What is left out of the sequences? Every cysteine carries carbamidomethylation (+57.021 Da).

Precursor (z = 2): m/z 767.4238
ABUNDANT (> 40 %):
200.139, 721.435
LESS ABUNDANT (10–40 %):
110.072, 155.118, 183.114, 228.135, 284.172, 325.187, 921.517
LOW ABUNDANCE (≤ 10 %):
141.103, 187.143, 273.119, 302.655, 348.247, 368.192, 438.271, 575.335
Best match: NIGNTIAEPLNIHK, good
Molecular formula: C67H112N20O21; Precursor mass error: +1.3 ppm; Neutral mass: 1532.833 Da; Residues the ladder does not order: N1-I2, G3-I6, A7-E8, P9-I12, H13-K14
Peaks accounted for: 284.172 is y(2)+; 721.435 is y(6)+; 921.517 is y(8)+; 228.135 is b(2)+; 200.139 is a(2)+; 273.119 is int GNT; 325.187 is int PLN; 438.271 is int PLNI; 110.072 is imm H

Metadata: In terms of species, the sample is from Microbacterium sp. LEw-1055. Enzymatic digestion was performed using trypsin. Which instrument? Q Exactive HF.